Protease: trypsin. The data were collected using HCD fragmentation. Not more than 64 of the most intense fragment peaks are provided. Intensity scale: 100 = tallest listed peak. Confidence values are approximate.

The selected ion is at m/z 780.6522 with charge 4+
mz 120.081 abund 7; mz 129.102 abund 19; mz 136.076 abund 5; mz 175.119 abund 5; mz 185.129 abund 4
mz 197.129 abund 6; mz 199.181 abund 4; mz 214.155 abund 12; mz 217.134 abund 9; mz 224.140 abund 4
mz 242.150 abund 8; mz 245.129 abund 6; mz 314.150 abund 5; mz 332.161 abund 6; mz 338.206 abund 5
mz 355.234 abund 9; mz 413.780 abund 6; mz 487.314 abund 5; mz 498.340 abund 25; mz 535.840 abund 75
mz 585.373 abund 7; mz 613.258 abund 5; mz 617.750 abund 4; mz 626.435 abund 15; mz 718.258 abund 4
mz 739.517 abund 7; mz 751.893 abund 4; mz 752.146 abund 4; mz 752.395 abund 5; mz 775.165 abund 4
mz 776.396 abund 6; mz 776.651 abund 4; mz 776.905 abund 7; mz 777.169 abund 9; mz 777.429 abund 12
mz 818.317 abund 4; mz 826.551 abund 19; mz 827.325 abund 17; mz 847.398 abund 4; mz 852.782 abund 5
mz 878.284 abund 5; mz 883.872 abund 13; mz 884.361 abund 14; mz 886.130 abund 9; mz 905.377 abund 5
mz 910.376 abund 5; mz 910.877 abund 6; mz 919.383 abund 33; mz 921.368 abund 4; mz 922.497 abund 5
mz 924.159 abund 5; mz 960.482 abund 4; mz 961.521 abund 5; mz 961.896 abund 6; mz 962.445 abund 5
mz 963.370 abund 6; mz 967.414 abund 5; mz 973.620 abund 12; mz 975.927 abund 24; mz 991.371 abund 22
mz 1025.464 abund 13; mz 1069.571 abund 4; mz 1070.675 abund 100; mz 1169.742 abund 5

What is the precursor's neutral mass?
Multiplying (m/z − 1.00728) by 4 gives a neutral mass of 3118.580 Da.

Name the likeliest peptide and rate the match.
DGNC[+57.0215]RDC[+57.0215]IKDC[+57.0215]TSALALVPFSIKPLLR [99%]

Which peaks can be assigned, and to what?
120.081 immonium F, 175.119 y1, 185.129 internal-AL, 197.129 internal-VP, 217.134 internal-PF-CO, 245.129 internal-PF, 314.150 internal-PFS-H2O, 332.161 internal-PFS, 413.780 y7++, 487.314 y8++, 498.340 y4, 535.840 y9++, 585.373 y10++, 613.258 b16+++, 617.750 b10++, 626.435 y5, 718.258 b6, 739.517 y6, 751.893 y26++++, 752.146 y26++++ iso1, 752.395 y26++++ iso2, 776.396 precursor-NH3++++, 776.651 precursor-NH3++++ iso1, 776.905 precursor-NH3++++ iso2, 818.317 b14-H2O++, 826.551 y7, 827.325 b14++, 878.284 b7, 883.872 b15++, 910.376 b16-H2O++, 910.877 b16-NH3++, 919.383 b16++, 967.414 b17-NH3++, 973.620 y8, 975.927 b17++, 991.371 b8, 1025.464 b18++, 1070.675 y9, 1169.742 y10